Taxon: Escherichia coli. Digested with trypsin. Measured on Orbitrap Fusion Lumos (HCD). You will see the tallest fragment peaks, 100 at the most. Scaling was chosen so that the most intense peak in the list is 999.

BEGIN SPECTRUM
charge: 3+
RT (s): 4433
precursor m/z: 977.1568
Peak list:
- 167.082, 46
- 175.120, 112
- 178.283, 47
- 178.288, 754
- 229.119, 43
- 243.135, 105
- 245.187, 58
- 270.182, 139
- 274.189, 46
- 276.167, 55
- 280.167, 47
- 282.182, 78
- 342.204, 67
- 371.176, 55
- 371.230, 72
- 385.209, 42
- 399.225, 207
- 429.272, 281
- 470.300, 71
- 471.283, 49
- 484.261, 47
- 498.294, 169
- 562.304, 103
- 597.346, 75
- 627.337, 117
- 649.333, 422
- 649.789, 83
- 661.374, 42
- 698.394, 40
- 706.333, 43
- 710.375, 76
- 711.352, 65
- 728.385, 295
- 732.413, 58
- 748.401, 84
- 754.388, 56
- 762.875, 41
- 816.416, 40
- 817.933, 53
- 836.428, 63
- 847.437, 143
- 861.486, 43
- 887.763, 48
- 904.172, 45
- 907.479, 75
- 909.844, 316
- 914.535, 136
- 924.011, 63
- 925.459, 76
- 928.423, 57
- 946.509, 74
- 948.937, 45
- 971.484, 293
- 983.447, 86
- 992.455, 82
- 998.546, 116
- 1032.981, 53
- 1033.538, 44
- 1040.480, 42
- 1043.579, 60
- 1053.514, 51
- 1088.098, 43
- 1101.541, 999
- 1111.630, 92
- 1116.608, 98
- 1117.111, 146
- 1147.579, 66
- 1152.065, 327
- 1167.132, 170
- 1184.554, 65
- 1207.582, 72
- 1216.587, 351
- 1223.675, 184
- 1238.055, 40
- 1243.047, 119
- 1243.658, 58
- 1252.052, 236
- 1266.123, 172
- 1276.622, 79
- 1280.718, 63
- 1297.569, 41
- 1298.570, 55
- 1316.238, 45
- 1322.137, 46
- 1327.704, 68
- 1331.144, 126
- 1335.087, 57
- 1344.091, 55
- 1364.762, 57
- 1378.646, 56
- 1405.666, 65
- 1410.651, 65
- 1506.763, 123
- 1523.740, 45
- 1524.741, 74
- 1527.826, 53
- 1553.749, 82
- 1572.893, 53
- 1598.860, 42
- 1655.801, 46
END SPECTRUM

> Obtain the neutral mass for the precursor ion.
2928.449 Da [(m/z − 1.00728) × 3].

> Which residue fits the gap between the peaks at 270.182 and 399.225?
That is a gap of 129.043, so it matches glutamate (E) (residue mass 129.043).

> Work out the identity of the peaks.
y(19)(2+) = 1101.541; y(5) = 649.333; y(21)(2+) = 1216.587; y(20)(2+) = 1152.065; b(7) = 728.385; precursor-NH3(3+) = 971.484; b(4) = 399.225; y(22)(2+) = 1266.123; b(5) = 498.294; b(3) = 270.182; b(6) = 627.337; y(8) = 998.546; y(1) = 175.120; int LE = 243.135; y(9) = 1111.630; y(6) = 748.401; b(7)-H2O = 710.375; y(16)(2+) = 907.479; a(4) = 371.230; y(21)-H2O(2+) = 1207.582; a(5) = 470.300; y(11) = 1327.704; int VLE = 342.204; y(2) = 276.167; y(13) = 1527.826; y(23)-NH3(2+) = 1322.137; y(7) = 861.486; int EV = 229.119; y(14) = 1598.860

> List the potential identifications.
GVLEVETPC[+57.0215]MSQATVTDIHLVPFETR
Posterior probability: 99%
Not ruled out: none close
Probable co-eluting peptide: MAPALLTGNTIVIKPSEFTPNNAIAFAK (3+, m/z 977.20): b(4) = 371.176; b(5) = 484.261; b(6) = 597.346; b(7) = 698.394; y(14) = 1506.763